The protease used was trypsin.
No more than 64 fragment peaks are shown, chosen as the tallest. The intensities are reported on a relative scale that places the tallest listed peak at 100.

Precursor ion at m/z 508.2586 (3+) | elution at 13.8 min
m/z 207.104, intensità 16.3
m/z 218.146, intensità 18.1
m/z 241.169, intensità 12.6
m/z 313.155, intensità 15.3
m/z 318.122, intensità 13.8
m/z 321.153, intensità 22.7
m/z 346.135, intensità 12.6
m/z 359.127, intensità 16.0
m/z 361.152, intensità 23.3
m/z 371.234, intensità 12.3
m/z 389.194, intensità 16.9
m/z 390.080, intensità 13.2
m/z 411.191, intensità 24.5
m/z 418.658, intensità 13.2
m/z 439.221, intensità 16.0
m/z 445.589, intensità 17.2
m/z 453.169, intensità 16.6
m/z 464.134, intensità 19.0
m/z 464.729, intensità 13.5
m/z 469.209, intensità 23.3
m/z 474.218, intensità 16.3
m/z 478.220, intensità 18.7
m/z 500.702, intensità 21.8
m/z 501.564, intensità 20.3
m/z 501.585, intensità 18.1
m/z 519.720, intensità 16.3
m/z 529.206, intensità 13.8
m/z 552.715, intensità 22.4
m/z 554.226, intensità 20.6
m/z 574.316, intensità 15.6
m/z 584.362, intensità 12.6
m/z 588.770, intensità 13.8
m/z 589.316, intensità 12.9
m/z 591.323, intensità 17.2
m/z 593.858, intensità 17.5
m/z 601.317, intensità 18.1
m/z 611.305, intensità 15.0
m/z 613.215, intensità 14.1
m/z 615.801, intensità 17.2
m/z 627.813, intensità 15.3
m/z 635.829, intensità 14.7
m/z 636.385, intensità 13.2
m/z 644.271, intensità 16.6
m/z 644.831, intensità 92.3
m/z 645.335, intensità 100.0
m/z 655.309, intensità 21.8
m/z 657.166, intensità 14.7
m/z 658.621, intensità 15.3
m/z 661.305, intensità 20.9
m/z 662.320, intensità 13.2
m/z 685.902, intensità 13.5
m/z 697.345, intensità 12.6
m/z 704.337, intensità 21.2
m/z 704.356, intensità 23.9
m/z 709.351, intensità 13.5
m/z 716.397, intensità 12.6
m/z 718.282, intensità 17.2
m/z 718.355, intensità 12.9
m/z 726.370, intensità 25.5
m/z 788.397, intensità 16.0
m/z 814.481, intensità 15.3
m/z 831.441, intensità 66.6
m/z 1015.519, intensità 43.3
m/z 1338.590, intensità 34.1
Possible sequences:
1. AYSQELKEQVEAK (99%)
Precursor error: -8.9 ppm
Intensity explained: 26%
Cleavages seen: 6 of 12
Interpreted peaks: 218.146 y2, 574.316 y5, 831.441 y7, 601.317 y10++, 644.831 y11++, 726.370 y12++, 635.829 y11-H2O++, 645.335 y11++ 13C